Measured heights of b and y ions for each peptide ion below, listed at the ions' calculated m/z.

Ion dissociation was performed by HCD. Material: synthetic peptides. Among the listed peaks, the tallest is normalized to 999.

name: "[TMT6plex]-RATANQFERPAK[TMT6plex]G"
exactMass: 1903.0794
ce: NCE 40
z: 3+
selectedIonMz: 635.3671
peaks:
  - {mz: 1147.606, intensity: 120, ion: "b8"}
  - {mz: 871.495, intensity: 80, ion: "b6"}
  - {mz: 759.915, intensity: 200, ion: "y12++"}
  - {mz: 743.436, intensity: 100, ion: "b5"}
  - {mz: 724.396, intensity: 70, ion: "y11++"}
  - {mz: 652.357, intensity: 140, ion: "b9++"}
  - {mz: 638.354, intensity: 100, ion: "y9++"}
  - {mz: 601.387, intensity: 999, ion: "y4"}
  - {mz: 574.307, intensity: 100, ion: "b8++"}
  - {mz: 509.785, intensity: 80, ion: "b7++"}
  - {mz: 504.334, intensity: 130, ion: "y3"}
  - {mz: 436.251, intensity: 180, ion: "b6++"}
  - {mz: 433.297, intensity: 150, ion: "y2"}
  - {mz: 386.271, intensity: 180, ion: "b1"}
  - {mz: 379.248, intensity: 230, ion: "y5++"}
  - {mz: 372.222, intensity: 60, ion: "b5++"}
  - {mz: 301.197, intensity: 100, ion: "y4++"}

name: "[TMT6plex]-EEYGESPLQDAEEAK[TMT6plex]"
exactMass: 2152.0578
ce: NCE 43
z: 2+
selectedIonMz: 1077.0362
peaks:
  - {mz: 1502.754, intensity: 20, ion: "y12"}
  - {mz: 1377.637, intensity: 80, ion: "b10"}
  - {mz: 1316.690, intensity: 30, ion: "y10"}
  - {mz: 1262.610, intensity: 20, ion: "b9"}
  - {mz: 1229.657, intensity: 80, ion: "y9"}
  - {mz: 1134.552, intensity: 60, ion: "b8"}
  - {mz: 1132.605, intensity: 20, ion: "y8"}
  - {mz: 1021.468, intensity: 40, ion: "b7"}
  - {mz: 1019.521, intensity: 50, ion: "y7"}
  - {mz: 924.415, intensity: 370, ion: "b6"}
  - {mz: 891.462, intensity: 120, ion: "y6"}
  - {mz: 837.383, intensity: 539, ion: "b5"}
  - {mz: 776.435, intensity: 340, ion: "y5"}
  - {mz: 708.340, intensity: 360, ion: "b4"}
  - {mz: 705.398, intensity: 110, ion: "y4"}
  - {mz: 651.319, intensity: 340, ion: "b3"}
  - {mz: 576.355, intensity: 250, ion: "y3"}
  - {mz: 488.255, intensity: 999, ion: "b2"}
  - {mz: 447.313, intensity: 519, ion: "y2"}
  - {mz: 376.276, intensity: 549, ion: "y1"}
  - {mz: 359.213, intensity: 789, ion: "b1"}

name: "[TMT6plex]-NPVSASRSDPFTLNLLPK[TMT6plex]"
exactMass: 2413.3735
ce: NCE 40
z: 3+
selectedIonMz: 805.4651
peaks:
  - {mz: 1271.792, intensity: 50, ion: "y9"}
  - {mz: 1143.596, intensity: 80, ion: "b9"}
  - {mz: 1036.091, intensity: 30, ion: "y17++"}
  - {mz: 1028.569, intensity: 10, ion: "b8"}
  - {mz: 971.533, intensity: 30, ion: "b16++"}
  - {mz: 914.991, intensity: 60, ion: "b15++"}
  - {mz: 858.449, intensity: 200, ion: "b14++"}
  - {mz: 813.540, intensity: 50, ion: "y5"}
  - {mz: 785.435, intensity: 40, ion: "b6"}
  - {mz: 744.886, intensity: 40, ion: "b12++"}
  - {mz: 699.497, intensity: 30, ion: "y4"}
  - {mz: 698.403, intensity: 60, ion: "b5"}
  - {mz: 694.362, intensity: 30, ion: "b11++"}
  - {mz: 627.366, intensity: 60, ion: "b4"}
  - {mz: 586.413, intensity: 130, ion: "y3"}
  - {mz: 572.301, intensity: 649, ion: "b9++"}
  - {mz: 540.334, intensity: 80, ion: "b3"}
  - {mz: 514.788, intensity: 30, ion: "b8++"}
  - {mz: 473.328, intensity: 999, ion: "y2"}
  - {mz: 471.272, intensity: 40, ion: "b7++"}
  - {mz: 441.266, intensity: 40, ion: "b2"}
  - {mz: 376.276, intensity: 450, ion: "y1"}
  - {mz: 344.213, intensity: 400, ion: "b1"}
  - {mz: 237.168, intensity: 10, ion: "y2++"}

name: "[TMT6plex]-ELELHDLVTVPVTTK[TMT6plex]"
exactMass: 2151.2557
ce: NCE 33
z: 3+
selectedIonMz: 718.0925
peaks:
  - {mz: 1073.677, intensity: 10, ion: "y8"}
  - {mz: 974.608, intensity: 40, ion: "y7"}
  - {mz: 966.509, intensity: 20, ion: "b6"}
  - {mz: 873.561, intensity: 20, ion: "y6"}
  - {mz: 851.482, intensity: 10, ion: "b5"}
  - {mz: 774.492, intensity: 380, ion: "y5"}
  - {mz: 714.424, intensity: 50, ion: "b4"}
  - {mz: 689.893, intensity: 10, ion: "b10++"}
  - {mz: 677.440, intensity: 30, ion: "y4"}
  - {mz: 640.358, intensity: 40, ion: "b9++"}
  - {mz: 601.339, intensity: 40, ion: "b3"}
  - {mz: 589.835, intensity: 130, ion: "b8++"}
  - {mz: 578.371, intensity: 130, ion: "y3"}
  - {mz: 540.300, intensity: 430, ion: "b7++"}
  - {mz: 483.758, intensity: 999, ion: "b6++"}
  - {mz: 477.323, intensity: 80, ion: "y2"}
  - {mz: 437.284, intensity: 10, ion: "y6++"}
  - {mz: 426.245, intensity: 120, ion: "b5++"}
  - {mz: 387.750, intensity: 100, ion: "y5++"}
  - {mz: 376.276, intensity: 70, ion: "y1"}

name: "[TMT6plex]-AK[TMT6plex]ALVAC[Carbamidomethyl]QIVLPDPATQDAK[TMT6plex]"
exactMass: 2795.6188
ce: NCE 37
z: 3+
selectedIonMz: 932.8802
peaks:
  - {mz: 1512.934, intensity: 10, ion: "b10"}
  - {mz: 1413.865, intensity: 20, ion: "b9"}
  - {mz: 1383.768, intensity: 10, ion: "y11"}
  - {mz: 1300.781, intensity: 30, ion: "b8"}
  - {mz: 1284.700, intensity: 20, ion: "y10"}
  - {mz: 1171.616, intensity: 130, ion: "y9"}
  - {mz: 1074.563, intensity: 20, ion: "y8"}
  - {mz: 1012.692, intensity: 40, ion: "b6"}
  - {mz: 959.536, intensity: 240, ion: "y7"}
  - {mz: 862.483, intensity: 20, ion: "y6"}
  - {mz: 842.586, intensity: 50, ion: "b4"}
  - {mz: 791.446, intensity: 80, ion: "y5"}
  - {mz: 756.970, intensity: 130, ion: "b10++"}
  - {mz: 729.502, intensity: 30, ion: "b3"}
  - {mz: 707.436, intensity: 410, ion: "b9++"}
  - {mz: 690.398, intensity: 70, ion: "y4"}
  - {mz: 658.465, intensity: 20, ion: "b2"}
  - {mz: 650.894, intensity: 999, ion: "b8++"}
  - {mz: 642.854, intensity: 20, ion: "y10++"}
  - {mz: 586.865, intensity: 260, ion: "b7++"}
  - {mz: 586.311, intensity: 20, ion: "y9++"}
  - {mz: 562.340, intensity: 110, ion: "y3"}
  - {mz: 506.850, intensity: 120, ion: "b6++"}
  - {mz: 480.272, intensity: 110, ion: "y7++"}
  - {mz: 471.331, intensity: 150, ion: "b5++"}
  - {mz: 447.313, intensity: 270, ion: "y2"}
  - {mz: 421.797, intensity: 100, ion: "b4++"}
  - {mz: 376.276, intensity: 110, ion: "y1"}
  - {mz: 365.255, intensity: 30, ion: "b3++"}

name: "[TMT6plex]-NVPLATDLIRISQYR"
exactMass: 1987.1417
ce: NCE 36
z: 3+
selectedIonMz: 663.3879
peaks:
  - {mz: 1053.614, intensity: 68, ion: "b8"}
  - {mz: 1048.626, intensity: 45, ion: "y8"}
  - {mz: 940.530, intensity: 454, ion: "b7"}
  - {mz: 907.522, intensity: 329, ion: "b14++"}
  - {mz: 825.991, intensity: 170, ion: "b13++"}
  - {mz: 825.503, intensity: 45, ion: "b6"}
  - {mz: 822.975, intensity: 931, ion: "y14++"}
  - {mz: 773.441, intensity: 659, ion: "y13++"}
  - {mz: 761.961, intensity: 57, ion: "b12++"}
  - {mz: 724.915, intensity: 23, ion: "y12++"}
  - {mz: 724.456, intensity: 148, ion: "b5"}
  - {mz: 718.445, intensity: 23, ion: "b11++"}
  - {mz: 668.373, intensity: 45, ion: "y11++"}
  - {mz: 666.357, intensity: 204, ion: "y5"}
  - {mz: 661.903, intensity: 102, ion: "b10++"}
  - {mz: 653.418, intensity: 420, ion: "b4"}
  - {mz: 632.854, intensity: 11, ion: "y10++"}
  - {mz: 582.330, intensity: 45, ion: "y9++"}
  - {mz: 553.273, intensity: 159, ion: "y4"}
  - {mz: 540.334, intensity: 11, ion: "b3"}
  - {mz: 524.817, intensity: 999, ion: "y8++"}
  - {mz: 468.275, intensity: 45, ion: "y7++"}
  - {mz: 466.241, intensity: 34, ion: "y3"}
  - {mz: 443.282, intensity: 715, ion: "b2"}
  - {mz: 411.733, intensity: 34, ion: "y6++"}
  - {mz: 344.213, intensity: 431, ion: "b1"}
  - {mz: 338.182, intensity: 34, ion: "y2"}
  - {mz: 175.119, intensity: 681, ion: "y1"}

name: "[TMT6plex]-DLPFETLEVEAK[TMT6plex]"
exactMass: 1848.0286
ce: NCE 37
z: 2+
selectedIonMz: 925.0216
peaks:
  - {mz: 1504.846, intensity: 40, ion: "y11"}
  - {mz: 1473.767, intensity: 20, ion: "b11"}
  - {mz: 1402.730, intensity: 60, ion: "b10"}
  - {mz: 1391.762, intensity: 260, ion: "y10"}
  - {mz: 1294.709, intensity: 50, ion: "y9"}
  - {mz: 1273.688, intensity: 70, ion: "b9"}
  - {mz: 1174.619, intensity: 180, ion: "b8"}
  - {mz: 1147.641, intensity: 80, ion: "y8"}
  - {mz: 1045.577, intensity: 80, ion: "b7"}
  - {mz: 1018.598, intensity: 140, ion: "y7"}
  - {mz: 932.493, intensity: 120, ion: "b6"}
  - {mz: 917.551, intensity: 100, ion: "y6"}
  - {mz: 831.445, intensity: 180, ion: "b5"}
  - {mz: 804.466, intensity: 170, ion: "y5"}
  - {mz: 702.402, intensity: 110, ion: "b4"}
  - {mz: 675.424, intensity: 220, ion: "y4"}
  - {mz: 576.355, intensity: 240, ion: "y3"}
  - {mz: 555.334, intensity: 80, ion: "b3"}
  - {mz: 459.279, intensity: 40, ion: "y6++"}
  - {mz: 458.281, intensity: 549, ion: "b2"}
  - {mz: 447.313, intensity: 330, ion: "y2"}
  - {mz: 376.276, intensity: 250, ion: "y1"}
  - {mz: 345.197, intensity: 999, ion: "b1"}

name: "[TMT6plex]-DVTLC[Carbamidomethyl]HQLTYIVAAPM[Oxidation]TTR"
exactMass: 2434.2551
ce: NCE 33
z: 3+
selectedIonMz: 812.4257
peaks:
  - {mz: 1239.640, intensity: 70, ion: "y11"}
  - {mz: 1138.593, intensity: 70, ion: "y10"}
  - {mz: 975.529, intensity: 110, ion: "y9"}
  - {mz: 955.487, intensity: 110, ion: "b6"}
  - {mz: 872.469, intensity: 50, ion: "b13++"}
  - {mz: 862.445, intensity: 200, ion: "y8"}
  - {mz: 836.950, intensity: 30, ion: "b12++"}
  - {mz: 818.428, intensity: 310, ion: "b5"}
  - {mz: 787.416, intensity: 140, ion: "b11++"}
  - {mz: 763.377, intensity: 180, ion: "y7"}
  - {mz: 730.874, intensity: 150, ion: "b10++"}
  - {mz: 692.340, intensity: 70, ion: "y6"}
  - {mz: 658.397, intensity: 140, ion: "b4"}
  - {mz: 649.342, intensity: 220, ion: "b9++"}
  - {mz: 621.302, intensity: 90, ion: "y5"}
  - {mz: 598.818, intensity: 360, ion: "b8++"}
  - {mz: 545.313, intensity: 60, ion: "b3"}
  - {mz: 542.276, intensity: 999, ion: "b7++"}
  - {mz: 478.247, intensity: 170, ion: "b6++"}
  - {mz: 444.266, intensity: 30, ion: "b2"}
  - {mz: 345.197, intensity: 70, ion: "b1"}
  - {mz: 276.167, intensity: 20, ion: "y2"}
  - {mz: 175.119, intensity: 80, ion: "y1"}

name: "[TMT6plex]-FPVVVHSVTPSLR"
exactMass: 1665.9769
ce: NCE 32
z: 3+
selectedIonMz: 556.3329
peaks:
  - {mz: 1094.632, intensity: 10, ion: "y10"}
  - {mz: 995.563, intensity: 60, ion: "y9"}
  - {mz: 896.495, intensity: 320, ion: "y8"}
  - {mz: 771.497, intensity: 819, ion: "b5"}
  - {mz: 759.436, intensity: 989, ion: "y7"}
  - {mz: 746.940, intensity: 10, ion: "b12++"}
  - {mz: 690.398, intensity: 20, ion: "b11++"}
  - {mz: 672.428, intensity: 999, ion: "b4"}
  - {mz: 646.882, intensity: 10, ion: "b10++"}
  - {mz: 645.880, intensity: 50, ion: "y12++"}
  - {mz: 598.355, intensity: 60, ion: "b9++"}
  - {mz: 573.360, intensity: 490, ion: "b3"}
  - {mz: 547.819, intensity: 50, ion: "y10++"}
  - {mz: 498.285, intensity: 300, ion: "y9++"}
  - {mz: 474.291, intensity: 20, ion: "b2"}
  - {mz: 472.288, intensity: 200, ion: "y4"}
  - {mz: 454.781, intensity: 270, ion: "b6++"}
  - {mz: 448.751, intensity: 490, ion: "y8++"}
  - {mz: 377.239, intensity: 170, ion: "b1"}
  - {mz: 175.119, intensity: 100, ion: "y1"}

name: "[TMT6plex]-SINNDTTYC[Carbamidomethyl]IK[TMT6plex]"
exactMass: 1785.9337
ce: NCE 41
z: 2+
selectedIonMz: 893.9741
peaks:
  - {mz: 1298.588, intensity: 40, ion: "b9"}
  - {mz: 1138.558, intensity: 50, ion: "b8"}
  - {mz: 1129.576, intensity: 30, ion: "y7"}
  - {mz: 1014.549, intensity: 100, ion: "y6"}
  - {mz: 975.494, intensity: 130, ion: "b7"}
  - {mz: 913.501, intensity: 120, ion: "y5"}
  - {mz: 874.447, intensity: 130, ion: "b6"}
  - {mz: 812.454, intensity: 160, ion: "y4"}
  - {mz: 773.399, intensity: 559, ion: "b5"}
  - {mz: 658.372, intensity: 140, ion: "b4"}
  - {mz: 649.390, intensity: 280, ion: "y3"}
  - {mz: 544.329, intensity: 300, ion: "b3"}
  - {mz: 489.360, intensity: 210, ion: "y2"}
  - {mz: 430.286, intensity: 290, ion: "b2"}
  - {mz: 376.276, intensity: 729, ion: "y1"}
  - {mz: 317.202, intensity: 999, ion: "b1"}

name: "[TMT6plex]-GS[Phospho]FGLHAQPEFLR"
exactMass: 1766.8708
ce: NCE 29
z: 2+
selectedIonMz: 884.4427
peaks:
  - {mz: 1593.766, intensity: 60, ion: "b12"}
  - {mz: 1314.695, intensity: 529, ion: "y11"}
  - {mz: 1167.627, intensity: 330, ion: "y10"}
  - {mz: 1110.605, intensity: 140, ion: "y9"}
  - {mz: 1107.519, intensity: 310, ion: "b8"}
  - {mz: 997.521, intensity: 629, ion: "y8"}
  - {mz: 979.460, intensity: 140, ion: "b7"}
  - {mz: 908.423, intensity: 230, ion: "b6"}
  - {mz: 860.462, intensity: 649, ion: "y7"}
  - {mz: 789.425, intensity: 400, ion: "y6"}
  - {mz: 771.364, intensity: 300, ion: "b5"}
  - {mz: 667.311, intensity: 80, ion: "b10++"}
  - {mz: 661.367, intensity: 999, ion: "y5"}
  - {mz: 658.280, intensity: 100, ion: "b4"}
  - {mz: 554.263, intensity: 110, ion: "b8++"}
  - {mz: 454.190, intensity: 350, ion: "b2"}
  - {mz: 435.271, intensity: 519, ion: "y3"}
  - {mz: 288.203, intensity: 140, ion: "y2"}
  - {mz: 287.192, intensity: 340, ion: "b1"}
  - {mz: 175.119, intensity: 659, ion: "y1"}

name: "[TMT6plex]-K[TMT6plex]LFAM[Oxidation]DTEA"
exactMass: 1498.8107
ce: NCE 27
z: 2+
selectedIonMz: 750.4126
peaks:
  - {mz: 1180.680, intensity: 20, ion: "b6"}
  - {mz: 1065.653, intensity: 20, ion: "b5"}
  - {mz: 918.618, intensity: 70, ion: "b4"}
  - {mz: 913.397, intensity: 10, ion: "y8"}
  - {mz: 847.581, intensity: 70, ion: "b3"}
  - {mz: 705.889, intensity: 849, ion: "b8++"}
  - {mz: 700.512, intensity: 80, ion: "b2"}
  - {mz: 653.245, intensity: 20, ion: "y6"}
  - {mz: 641.367, intensity: 420, ion: "b7++"}
  - {mz: 590.844, intensity: 999, ion: "b6++"}
  - {mz: 587.428, intensity: 140, ion: "b1"}
  - {mz: 582.208, intensity: 20, ion: "y5"}
  - {mz: 533.330, intensity: 160, ion: "b5++"}
  - {mz: 459.812, intensity: 210, ion: "b4++"}
  - {mz: 435.172, intensity: 10, ion: "y4"}
  - {mz: 320.145, intensity: 40, ion: "y3"}
  - {mz: 219.098, intensity: 20, ion: "y2"}